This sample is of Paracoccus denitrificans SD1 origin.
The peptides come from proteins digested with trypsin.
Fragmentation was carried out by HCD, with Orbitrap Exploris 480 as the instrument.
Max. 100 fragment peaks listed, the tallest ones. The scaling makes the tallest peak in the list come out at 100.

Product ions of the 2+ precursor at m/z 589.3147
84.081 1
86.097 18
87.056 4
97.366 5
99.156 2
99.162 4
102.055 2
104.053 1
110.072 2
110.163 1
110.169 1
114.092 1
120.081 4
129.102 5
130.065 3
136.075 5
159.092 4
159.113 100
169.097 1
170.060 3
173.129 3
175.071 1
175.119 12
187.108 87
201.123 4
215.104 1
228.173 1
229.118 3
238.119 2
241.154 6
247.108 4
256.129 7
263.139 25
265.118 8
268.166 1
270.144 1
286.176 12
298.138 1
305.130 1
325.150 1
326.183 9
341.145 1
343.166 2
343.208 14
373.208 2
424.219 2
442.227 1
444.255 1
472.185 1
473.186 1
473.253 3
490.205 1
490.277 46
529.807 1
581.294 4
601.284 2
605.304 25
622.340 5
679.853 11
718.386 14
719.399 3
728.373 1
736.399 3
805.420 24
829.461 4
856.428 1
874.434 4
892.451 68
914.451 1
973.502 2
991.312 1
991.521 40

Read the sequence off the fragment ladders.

The 2+ precursor ion, m/z 589.3147, has neutral mass 1176.615 Da.

Here is the y series, read from the C-terminus and starting from water plus a proton (19.018):
y1 175.119: +156.101 = R
y3 343.208: +168.089 = possibly A + P (order not shown)
y4 490.277: +147.069 = F
y5 605.304: +115.027 = D
y6 718.386: +113.082 = L/I
y7 805.420: +87.034 = S
y8 892.451: +87.031 = S
y9 991.521: +99.070 = V
What is left from the last y ion to MH+: 186.10 = possibly S + V (order not shown)

b ladder, starting at 1.007 for a proton, read from the N-terminus:
b2 187.108: +186.101 = possibly S + V (order not shown)
b3 286.176: +99.068 = V
b4 373.208: +87.032 = S

Putting the steps together: <gap 186.101>VSSLDF<gap 168.089>R. This is not a full sequence. Read L as L or I.

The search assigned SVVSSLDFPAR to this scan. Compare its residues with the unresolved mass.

Gap 186.101 -> SV (186.100)
Gap 168.089 -> PA (168.090)
The whole peptide comes to 1176.614 Da, against 1176.615 measured.

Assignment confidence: very strong
Peak identities:
ion	m/z
imm L/I	86.097
imm F	120.081
a2	159.113
b2-H2O	169.097
SL-CO internal	173.129
SS internal	175.071
y1	175.119
b2	187.108
SL internal	201.123
LD internal	229.118
b3-H2O	268.166
b3	286.176
y3-NH3	326.183
y3	343.208
b4	373.208
b5-H2O	442.227
y4-NH3	473.253
y4	490.277
y5	605.304
y6	718.386
y7	805.420
y8-H2O	874.434
y8	892.451
y9-H2O	973.502
y9	991.521